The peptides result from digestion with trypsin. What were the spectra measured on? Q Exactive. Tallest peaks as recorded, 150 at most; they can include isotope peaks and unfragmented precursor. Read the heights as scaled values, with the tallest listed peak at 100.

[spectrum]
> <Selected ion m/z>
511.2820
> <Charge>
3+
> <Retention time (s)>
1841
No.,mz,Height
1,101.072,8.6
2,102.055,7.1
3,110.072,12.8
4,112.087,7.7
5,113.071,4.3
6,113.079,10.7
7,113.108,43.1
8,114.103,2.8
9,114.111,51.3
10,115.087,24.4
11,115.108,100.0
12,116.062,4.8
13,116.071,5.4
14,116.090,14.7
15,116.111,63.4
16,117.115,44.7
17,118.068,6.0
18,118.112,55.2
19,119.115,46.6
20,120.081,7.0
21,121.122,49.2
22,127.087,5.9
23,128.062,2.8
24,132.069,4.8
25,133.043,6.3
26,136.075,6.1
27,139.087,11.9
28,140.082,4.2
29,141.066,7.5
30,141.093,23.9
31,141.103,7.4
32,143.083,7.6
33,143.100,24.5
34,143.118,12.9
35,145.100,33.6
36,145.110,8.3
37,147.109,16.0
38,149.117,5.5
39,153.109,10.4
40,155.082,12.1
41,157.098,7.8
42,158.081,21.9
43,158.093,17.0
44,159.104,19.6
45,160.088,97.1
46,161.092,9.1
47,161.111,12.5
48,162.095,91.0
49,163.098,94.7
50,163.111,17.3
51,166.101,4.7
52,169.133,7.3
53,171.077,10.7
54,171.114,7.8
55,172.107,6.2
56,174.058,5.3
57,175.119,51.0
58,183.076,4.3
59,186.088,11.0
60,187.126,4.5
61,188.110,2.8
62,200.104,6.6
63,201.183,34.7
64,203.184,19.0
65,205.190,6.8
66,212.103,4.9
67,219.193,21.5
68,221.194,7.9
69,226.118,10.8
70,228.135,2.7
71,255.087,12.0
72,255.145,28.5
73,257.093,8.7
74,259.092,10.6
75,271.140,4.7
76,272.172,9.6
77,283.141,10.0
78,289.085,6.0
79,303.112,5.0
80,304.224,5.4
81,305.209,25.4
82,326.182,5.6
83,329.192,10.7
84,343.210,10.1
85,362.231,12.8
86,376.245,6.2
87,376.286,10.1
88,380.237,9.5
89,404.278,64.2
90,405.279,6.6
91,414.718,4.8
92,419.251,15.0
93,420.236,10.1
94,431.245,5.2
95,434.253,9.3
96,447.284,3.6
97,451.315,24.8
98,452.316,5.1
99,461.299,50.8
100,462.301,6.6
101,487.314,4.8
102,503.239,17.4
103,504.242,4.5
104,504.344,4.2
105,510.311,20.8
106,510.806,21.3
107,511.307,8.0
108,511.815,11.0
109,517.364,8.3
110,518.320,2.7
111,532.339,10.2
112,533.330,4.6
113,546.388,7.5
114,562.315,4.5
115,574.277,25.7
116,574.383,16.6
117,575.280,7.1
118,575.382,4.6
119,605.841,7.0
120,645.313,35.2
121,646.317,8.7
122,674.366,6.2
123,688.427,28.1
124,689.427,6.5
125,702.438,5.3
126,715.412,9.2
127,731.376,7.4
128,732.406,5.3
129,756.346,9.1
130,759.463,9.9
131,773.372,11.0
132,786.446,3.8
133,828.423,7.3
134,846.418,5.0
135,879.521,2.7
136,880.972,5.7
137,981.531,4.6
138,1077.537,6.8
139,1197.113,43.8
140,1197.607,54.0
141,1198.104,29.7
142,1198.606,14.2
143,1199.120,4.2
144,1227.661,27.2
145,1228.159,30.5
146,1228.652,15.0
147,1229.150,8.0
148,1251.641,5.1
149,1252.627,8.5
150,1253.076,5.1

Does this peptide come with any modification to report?
Yes, it bears an iTRAQ 8-plex tag on the N-terminus and carbamidomethylation on C9.

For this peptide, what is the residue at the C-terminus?
Arginine (R)

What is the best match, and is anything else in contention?
[+304.2054]-VGLNAQAAC[+57.0215]APR
Est. probability: 0.99
Other candidates: none found

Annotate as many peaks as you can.
101.072 (Imm-Q); 112.087 (Imm-R-NH3); 113.108 (reporter ion); 114.103 (reporter ion); 114.111 (reporter ion); 115.108 (reporter ion); 116.111 (reporter ion); 117.115 (reporter ion); 118.112 (reporter ion); 119.115 (reporter ion); 121.122 (reporter ion); 133.043 (Imm-C(cam)); 158.093 (y1-NH3); 172.107 (y3++); 175.119 (y1); 255.145 (y2-NH3); 271.140 (internal AQA); 272.172 (y2); 303.112 (internal AAC[+57.0215]); 326.182 (y3-NH3); 343.210 (y3); 376.286 (a1); 404.278 (b1); 405.279 (b1 isotope); 461.299 (b2); 462.301 (b2 isotope); 503.239 (y4); 504.242 (y4 isotope); 546.388 (a3); 574.277 (y5); 574.383 (b3); 575.280 (y5 isotope); 575.382 (b3 isotope); 645.313 (y6); 646.317 (y6 isotope); 688.427 (b4); 689.427 (b4 isotope); 756.346 (y7-NH3); 759.463 (b5); 773.372 (y7)

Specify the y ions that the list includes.
y1, y2, y3, y4, y5, y6 and y7.